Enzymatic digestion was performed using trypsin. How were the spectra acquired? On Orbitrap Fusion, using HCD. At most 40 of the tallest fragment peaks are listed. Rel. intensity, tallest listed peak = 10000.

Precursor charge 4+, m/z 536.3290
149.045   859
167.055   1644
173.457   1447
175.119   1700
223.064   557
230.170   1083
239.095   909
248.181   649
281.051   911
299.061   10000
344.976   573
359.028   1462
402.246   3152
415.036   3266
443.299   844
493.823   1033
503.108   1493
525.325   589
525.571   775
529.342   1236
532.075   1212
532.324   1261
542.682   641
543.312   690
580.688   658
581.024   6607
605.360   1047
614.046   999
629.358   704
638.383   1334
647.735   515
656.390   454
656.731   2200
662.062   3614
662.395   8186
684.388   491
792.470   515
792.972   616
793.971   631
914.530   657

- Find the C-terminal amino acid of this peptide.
  It is arginine (R).

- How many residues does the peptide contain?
  The peptide has 13 residues.

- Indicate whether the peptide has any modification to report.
  Yes. To be listed: a TMT 6/10/11-plex tag on the N-terminus, a TMT 6/10/11-plex tag on K2 and a TMT 6/10/11-plex tag on K9.

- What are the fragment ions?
  y1 175.119; intact tag 230.170; y3 402.246; b4++ 443.299; b5++ 493.823; b6++ 529.342; precursor-NH3++++ 532.075; precursor-NH3++++ iso1 532.324; b9+++ 542.682; y7++ 543.312; b10+++ 581.024; y12+++ 605.360; b11+++ 614.046; y9++ 629.358; b12+++ 656.731; y10-H2O++ 684.388

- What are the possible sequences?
  [TMT6plex]-VK[TMT6plex]AQTAPNK[TMT6plex]DVQR, probability 99%

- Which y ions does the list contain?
  y1, y3, y7, y9 and y12.

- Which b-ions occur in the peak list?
  b4, b5, b6, b9, b10, b11 and b12.